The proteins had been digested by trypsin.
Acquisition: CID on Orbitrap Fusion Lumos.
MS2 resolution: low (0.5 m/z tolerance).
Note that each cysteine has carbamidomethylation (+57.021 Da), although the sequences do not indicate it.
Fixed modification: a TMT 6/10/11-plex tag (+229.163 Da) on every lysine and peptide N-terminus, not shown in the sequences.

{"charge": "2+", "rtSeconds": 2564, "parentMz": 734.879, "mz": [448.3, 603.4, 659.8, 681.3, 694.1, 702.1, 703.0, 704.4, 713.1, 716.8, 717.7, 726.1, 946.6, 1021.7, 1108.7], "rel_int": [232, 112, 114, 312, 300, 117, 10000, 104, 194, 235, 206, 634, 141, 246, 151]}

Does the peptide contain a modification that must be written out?
Yes. To be listed: oxidation on M8.

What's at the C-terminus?
Lysine, K.

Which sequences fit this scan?
- MSPTGNEM[Oxidation]K [fairly confident, 95%]

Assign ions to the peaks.
y7 = 1021.7, y8 = 1108.7, b2 = 448.3, b7 = 946.6, parent-H2O^2+ = 726.1

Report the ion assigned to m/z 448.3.
m/z: 448.3 | Ion: b2 | Description: the first 2 residues (MS), charge 1+

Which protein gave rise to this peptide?
Sciellin (SCEL, O95171), residues 9 to 17.